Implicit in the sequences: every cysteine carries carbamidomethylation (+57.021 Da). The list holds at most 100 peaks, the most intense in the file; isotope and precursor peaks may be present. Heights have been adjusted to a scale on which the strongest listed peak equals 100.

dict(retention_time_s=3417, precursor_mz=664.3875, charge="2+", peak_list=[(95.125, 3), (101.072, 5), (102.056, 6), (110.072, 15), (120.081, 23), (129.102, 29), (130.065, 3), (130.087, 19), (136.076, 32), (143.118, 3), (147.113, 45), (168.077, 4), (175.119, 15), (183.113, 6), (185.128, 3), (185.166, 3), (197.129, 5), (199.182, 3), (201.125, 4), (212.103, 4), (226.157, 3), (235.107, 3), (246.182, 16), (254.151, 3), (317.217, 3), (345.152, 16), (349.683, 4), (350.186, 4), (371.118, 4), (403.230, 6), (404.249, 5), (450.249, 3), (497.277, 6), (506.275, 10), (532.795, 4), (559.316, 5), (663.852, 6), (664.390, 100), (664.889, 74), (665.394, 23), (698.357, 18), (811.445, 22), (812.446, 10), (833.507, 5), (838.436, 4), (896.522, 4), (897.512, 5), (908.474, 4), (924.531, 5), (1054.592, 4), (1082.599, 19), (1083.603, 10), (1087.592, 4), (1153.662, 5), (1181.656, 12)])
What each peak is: 147.113: y1+; 246.182: y2+; 317.217: y3+; 404.249: y4+; 698.357: b7+; 349.683: b7++; 811.445: b8+; 924.531: b9+; 506.275: b10++; 1082.599: b11+; 1181.656: b12+; 129.102: y1-H2O+; 130.087: y1-NH3+; 1153.662: y12-H2O+; 497.277: b10-H2O++; 532.795: b11-H2O++; 664.390: prec++; 183.113: internal LS-H2O; 185.128: internal IA; 201.125: internal LS; 102.056: imm. E; 664.889: prec++ isotope; 665.394: prec++ 2nd isotope; 812.446: b8+ isotope; 1083.603: b11+ isotope
Assignment: RGEIANGILSAVK, very high
Chemical formula: C57H102N18O18; Calculated monoisotopic mass: 1326.7619 Da; Mass error: -1.1 ppm; Explained intensity: 70%; Protein's organism: Paracoccus denitrificans; Neutral mass: 1326.760 Da; Order not fixed by the main ion series: R1-G7

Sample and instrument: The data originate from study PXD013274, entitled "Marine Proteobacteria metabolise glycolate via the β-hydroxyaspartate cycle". This one is from Paracoccus denitrificans PD1222. Experimental condition: strain: PD1222; material: cells; time: mid-exponential phase; extract: SDS lysate, tryptic peptides (SP3). Digestion enzyme: trypsin. Recorded on Q Exactive.